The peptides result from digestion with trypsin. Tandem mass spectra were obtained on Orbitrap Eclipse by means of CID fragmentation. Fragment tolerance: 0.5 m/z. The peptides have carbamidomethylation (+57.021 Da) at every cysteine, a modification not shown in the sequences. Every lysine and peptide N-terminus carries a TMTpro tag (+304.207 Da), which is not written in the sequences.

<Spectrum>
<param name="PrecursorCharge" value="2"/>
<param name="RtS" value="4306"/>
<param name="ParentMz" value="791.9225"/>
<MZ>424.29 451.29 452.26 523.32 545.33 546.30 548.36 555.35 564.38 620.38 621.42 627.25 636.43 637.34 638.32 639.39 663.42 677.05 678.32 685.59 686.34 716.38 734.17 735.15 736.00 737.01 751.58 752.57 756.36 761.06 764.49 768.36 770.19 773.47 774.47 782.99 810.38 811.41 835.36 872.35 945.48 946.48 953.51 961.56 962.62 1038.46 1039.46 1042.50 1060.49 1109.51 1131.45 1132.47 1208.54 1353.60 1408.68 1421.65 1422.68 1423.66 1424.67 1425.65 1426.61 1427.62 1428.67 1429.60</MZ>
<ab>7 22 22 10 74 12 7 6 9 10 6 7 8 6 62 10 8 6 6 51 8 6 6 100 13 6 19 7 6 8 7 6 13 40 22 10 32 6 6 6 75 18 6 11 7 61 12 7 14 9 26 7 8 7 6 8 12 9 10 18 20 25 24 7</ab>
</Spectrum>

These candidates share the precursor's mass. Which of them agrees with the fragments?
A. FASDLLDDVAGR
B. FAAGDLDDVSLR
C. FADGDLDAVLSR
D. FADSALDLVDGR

FADGDLDAVLSR, labeled C. Matched b and y ion counts: 5 for A, 7 for B, 13 for C and 7 for D.

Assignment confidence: confident
Marked peaks:
424.29,a1
452.26,b1
523.32,b2
545.33,y5
546.30,y5 isotope
620.38,b3-H2O
638.32,b3
639.39,b3 isotope
678.32,b4-NH3
756.36,y7-NH3
773.47,y7
774.47,y7 isotope
782.99,p-H2O 2+
810.38,b5
811.41,b5 isotope
945.48,y9
946.48,y9 isotope
1038.46,b7
1039.46,b7 isotope
1042.50,y10-H2O
1060.49,y10
1109.51,b8
1131.45,y11
1132.47,y11 isotope
1208.54,b9
1408.68,b11